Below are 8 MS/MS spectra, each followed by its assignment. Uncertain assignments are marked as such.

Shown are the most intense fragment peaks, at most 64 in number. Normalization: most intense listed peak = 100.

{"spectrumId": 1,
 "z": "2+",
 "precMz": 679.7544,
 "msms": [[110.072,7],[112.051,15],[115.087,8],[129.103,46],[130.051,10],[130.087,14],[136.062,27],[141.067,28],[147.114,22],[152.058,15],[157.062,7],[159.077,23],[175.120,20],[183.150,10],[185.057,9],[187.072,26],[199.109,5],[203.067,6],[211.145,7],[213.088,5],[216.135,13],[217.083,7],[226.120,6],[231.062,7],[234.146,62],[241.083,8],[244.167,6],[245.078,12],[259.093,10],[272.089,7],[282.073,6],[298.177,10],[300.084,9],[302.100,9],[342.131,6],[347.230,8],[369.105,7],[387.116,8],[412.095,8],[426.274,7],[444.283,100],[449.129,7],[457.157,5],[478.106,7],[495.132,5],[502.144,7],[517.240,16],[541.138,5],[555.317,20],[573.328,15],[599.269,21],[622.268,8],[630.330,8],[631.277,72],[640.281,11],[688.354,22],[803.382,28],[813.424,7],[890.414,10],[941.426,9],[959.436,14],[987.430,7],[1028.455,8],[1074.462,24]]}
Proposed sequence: ADDS[+79.9663]SDDEPLSK
Confidence in the match: 0.95
Close rivals: ADDSS[+79.9663]DDEPLSK (0.05)
The site of the modification is ambiguous.
Peaks accounted for under the best match:
y4 444.283
y2 234.146
y1-H2O 129.103
y7 803.382
b2 187.072
y10-H3PO4 1074.462
a2 159.077
y1 147.114
y6 688.354
y5-H2O 555.317
y5 573.328
y9-H3PO4 959.436
y1-NH3 130.087
y2-H2O 216.135
internal DE 245.078
internal PLS 298.177
internal PL-CO 183.150
y8 890.414
internal SD-H2O 185.057
b3 302.100
y3 347.230
internal DD 231.062
y4-H2O 426.274
internal DE-CO 217.083
internal PL 211.145
internal DEP 342.131
internal SD 203.067
internal DDEP 457.157

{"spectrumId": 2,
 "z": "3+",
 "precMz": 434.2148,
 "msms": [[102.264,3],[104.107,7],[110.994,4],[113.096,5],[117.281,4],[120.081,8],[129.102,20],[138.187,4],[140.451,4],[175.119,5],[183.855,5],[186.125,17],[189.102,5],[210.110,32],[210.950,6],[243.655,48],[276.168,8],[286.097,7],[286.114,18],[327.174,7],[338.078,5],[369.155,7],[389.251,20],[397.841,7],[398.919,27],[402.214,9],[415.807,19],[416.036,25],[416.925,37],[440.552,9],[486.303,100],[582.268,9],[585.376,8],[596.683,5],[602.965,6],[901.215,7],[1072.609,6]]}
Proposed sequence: ESS[+79.9663]FGKVPLTR
Confidence in the match: 0.55
Close rivals: ES[+79.9663]SFGKVPLTR (0.40)
The site of the modification is ambiguous.
Peaks accounted for under the best match:
y4 486.303
y4++ 243.655
y3 389.251
y3-H2O++ 186.125
y5 585.376
immonium F 120.081
y2 276.168
y1 175.119

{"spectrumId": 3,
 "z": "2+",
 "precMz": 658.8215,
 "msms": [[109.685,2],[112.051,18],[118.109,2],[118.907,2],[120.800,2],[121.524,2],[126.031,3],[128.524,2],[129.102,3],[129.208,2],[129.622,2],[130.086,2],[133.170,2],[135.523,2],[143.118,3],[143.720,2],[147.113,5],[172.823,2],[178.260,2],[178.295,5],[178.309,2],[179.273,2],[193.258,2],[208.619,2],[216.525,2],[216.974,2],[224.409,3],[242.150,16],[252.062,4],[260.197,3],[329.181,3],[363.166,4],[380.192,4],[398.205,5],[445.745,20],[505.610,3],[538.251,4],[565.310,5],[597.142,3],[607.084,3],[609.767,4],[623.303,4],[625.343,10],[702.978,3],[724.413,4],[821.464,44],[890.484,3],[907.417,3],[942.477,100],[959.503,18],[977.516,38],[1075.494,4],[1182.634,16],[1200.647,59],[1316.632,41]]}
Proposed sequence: AGLSS[+79.9663]PVNNHLK
Confidence in the match: 0.99
Peaks accounted for:
y7 821.464
precursor 1316.632
y9-H3PO4 977.516
y8-H3PO4++ 445.745
b3 242.150
y5 625.343
y1 147.113
b5-H3PO4 398.205
y9 1075.494
y9++ 538.251
y11++ 623.303
y6 724.413
b4 329.181
y2 260.197
y8-H3PO4 890.484
y1-H2O 129.102
y1-NH3 130.086

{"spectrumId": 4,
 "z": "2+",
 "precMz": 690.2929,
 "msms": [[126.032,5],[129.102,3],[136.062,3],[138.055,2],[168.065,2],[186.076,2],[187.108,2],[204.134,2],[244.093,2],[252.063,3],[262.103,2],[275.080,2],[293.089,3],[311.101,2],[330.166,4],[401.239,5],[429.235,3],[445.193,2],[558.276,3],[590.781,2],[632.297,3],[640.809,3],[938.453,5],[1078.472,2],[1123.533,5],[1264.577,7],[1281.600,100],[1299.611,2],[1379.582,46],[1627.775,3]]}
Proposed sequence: TGGQGAS[+79.9663]RYSMGK
Confidence in the match: 0.45
Close rivals: TGGQGASRYS[+79.9663]MGK (0.40)
The site of the modification is ambiguous.
Peaks accounted for under the best match:
precursor 1379.582
y9-H3PO4 938.453
y11-H3PO4 1123.533
y1-H2O 129.102
y12-H3PO4++ 590.781
y2-NH3 187.108
y2 204.134
b11-H3PO4 1078.472

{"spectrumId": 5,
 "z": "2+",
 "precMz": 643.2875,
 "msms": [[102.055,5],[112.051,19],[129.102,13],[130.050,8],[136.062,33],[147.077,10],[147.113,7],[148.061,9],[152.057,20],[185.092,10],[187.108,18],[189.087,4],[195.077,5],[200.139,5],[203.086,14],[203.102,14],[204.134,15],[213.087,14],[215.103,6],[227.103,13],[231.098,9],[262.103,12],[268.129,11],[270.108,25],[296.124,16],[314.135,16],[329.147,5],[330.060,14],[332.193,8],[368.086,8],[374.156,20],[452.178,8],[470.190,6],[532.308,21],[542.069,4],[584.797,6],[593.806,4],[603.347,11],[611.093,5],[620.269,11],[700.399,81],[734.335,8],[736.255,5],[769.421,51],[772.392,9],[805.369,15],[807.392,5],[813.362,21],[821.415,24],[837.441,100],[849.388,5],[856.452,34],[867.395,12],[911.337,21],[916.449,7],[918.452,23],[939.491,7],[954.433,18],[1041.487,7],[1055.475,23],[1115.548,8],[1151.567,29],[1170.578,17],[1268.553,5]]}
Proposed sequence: ETTSS[+79.9663]PALSQGK
Confidence in the match: 0.99
Peaks accounted for:
y7 700.399
y8-H3PO4 769.421
y9-H3PO4 856.452
y10 1055.475
y5 532.308
y9 954.433
y2-NH3 187.108
b3-H2O 314.135
y2 204.134
b2-H2O 213.087
a2 203.102
y1-H2O 129.102
y8 867.395
y6 603.347
b2 231.098
y3 332.193
y1 147.113
b11-H3PO4 1041.487
b7-H2O 736.255
a1 102.055
y8-H2O 849.388

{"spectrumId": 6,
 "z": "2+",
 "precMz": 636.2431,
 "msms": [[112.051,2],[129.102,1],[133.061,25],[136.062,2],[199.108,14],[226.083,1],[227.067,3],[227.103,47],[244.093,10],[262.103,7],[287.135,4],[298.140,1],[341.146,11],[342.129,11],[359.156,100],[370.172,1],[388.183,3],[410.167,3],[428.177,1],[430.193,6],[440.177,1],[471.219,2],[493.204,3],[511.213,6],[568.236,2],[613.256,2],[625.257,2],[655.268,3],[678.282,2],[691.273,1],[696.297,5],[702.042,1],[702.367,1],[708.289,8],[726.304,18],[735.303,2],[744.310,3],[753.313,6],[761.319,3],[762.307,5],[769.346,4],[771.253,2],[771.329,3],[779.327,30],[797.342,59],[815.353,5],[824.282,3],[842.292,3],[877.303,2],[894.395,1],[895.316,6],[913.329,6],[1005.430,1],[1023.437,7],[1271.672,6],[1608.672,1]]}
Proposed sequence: TGQTTS[+79.9663]DAAPEN
Confidence in the match: 0.65
Close rivals: TGQTT[+79.9663]SDAAPEN (0.30)
The site of the modification is ambiguous.
Peaks accounted for under the best match:
y3 359.156
internal PE 227.103
y1 133.061
internal PE-CO 199.108
y3-H2O 341.146
y3-NH3 342.129
y2-H2O 244.093
y2 262.103
y4 430.193
b9 913.329
b9-H2O 895.316
b9-H3PO4 815.353
b3 287.135
b4 388.183
b8 842.292
b8-H2O 824.282
b8-H3PO4 744.310
b7 771.253
b5-H2O 471.219
internal APE 298.140
b4-H2O 370.172

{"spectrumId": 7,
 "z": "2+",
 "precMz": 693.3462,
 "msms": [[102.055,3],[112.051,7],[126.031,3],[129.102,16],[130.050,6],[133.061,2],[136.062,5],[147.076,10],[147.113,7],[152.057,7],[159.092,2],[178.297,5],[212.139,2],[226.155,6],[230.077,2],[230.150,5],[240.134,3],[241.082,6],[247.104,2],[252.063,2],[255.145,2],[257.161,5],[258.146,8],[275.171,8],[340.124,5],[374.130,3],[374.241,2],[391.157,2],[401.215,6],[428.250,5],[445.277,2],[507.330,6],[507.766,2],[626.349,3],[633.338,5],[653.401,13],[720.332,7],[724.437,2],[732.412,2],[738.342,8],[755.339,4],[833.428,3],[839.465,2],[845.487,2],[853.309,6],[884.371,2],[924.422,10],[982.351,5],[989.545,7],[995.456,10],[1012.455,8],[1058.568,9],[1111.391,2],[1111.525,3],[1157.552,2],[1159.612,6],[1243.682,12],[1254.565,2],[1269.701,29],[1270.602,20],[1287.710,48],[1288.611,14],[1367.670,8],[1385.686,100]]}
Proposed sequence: KTS[+79.9663]GSLVGMAVQK
Confidence in the match: 0.90
Close rivals: KTSGS[+79.9663]LVGMAVQK (0.05)
The site of the modification is ambiguous.
Peaks accounted for under the best match:
precursor 1385.686
y1-H2O 129.102
y11-H3PO4 1058.568
y2 275.171
b10 1012.455
y2-NH3 258.146
y10 989.545
y1 147.113
y12-H3PO4 1159.612
y4-NH3 428.250
y2-H2O 257.161
y6 633.338
b2 230.150
b11 1111.525
y4 445.277
y8 845.487
b2-H2O 212.139
y7 732.412
y3 374.241

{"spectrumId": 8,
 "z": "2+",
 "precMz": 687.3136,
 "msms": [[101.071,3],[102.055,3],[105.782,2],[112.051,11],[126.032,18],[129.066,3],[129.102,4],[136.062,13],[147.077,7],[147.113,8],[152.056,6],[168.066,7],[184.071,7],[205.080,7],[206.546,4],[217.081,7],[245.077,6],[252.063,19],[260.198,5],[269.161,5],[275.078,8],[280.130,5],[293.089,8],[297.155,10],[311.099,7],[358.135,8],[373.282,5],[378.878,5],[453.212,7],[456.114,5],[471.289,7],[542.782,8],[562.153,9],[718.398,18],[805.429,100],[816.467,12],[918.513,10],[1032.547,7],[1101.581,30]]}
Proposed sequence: SSS[+79.9663]NISTEDILK
Confidence in the match: 0.75
Close rivals: SS[+79.9663]SNISTEDILK (0.15); S[+79.9663]SSNISTEDILK (0.10)
The site of the modification is ambiguous.
Peaks accounted for under the best match:
y7 805.429
y10-H3PO4 1101.581
y6 718.398
y8 918.513
b4-H3PO4 358.135
y1 147.113
internal ED-CO 217.081
y9 1032.547
a2 147.077
internal ED 245.077
b4 456.114
y3 373.282
y2 260.198
y1-H2O 129.102
immonium E 102.055

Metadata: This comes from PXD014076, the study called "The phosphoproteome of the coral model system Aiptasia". Species of origin: Exaiptasia diaphana. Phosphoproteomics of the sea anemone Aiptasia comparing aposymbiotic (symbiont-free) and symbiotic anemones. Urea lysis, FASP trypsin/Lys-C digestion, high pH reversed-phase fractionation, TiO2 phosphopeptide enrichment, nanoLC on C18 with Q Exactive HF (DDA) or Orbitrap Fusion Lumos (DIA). Enzymatic digestion was performed using trypsin. The software merged each recognised isotope cluster into one peak at charge 1.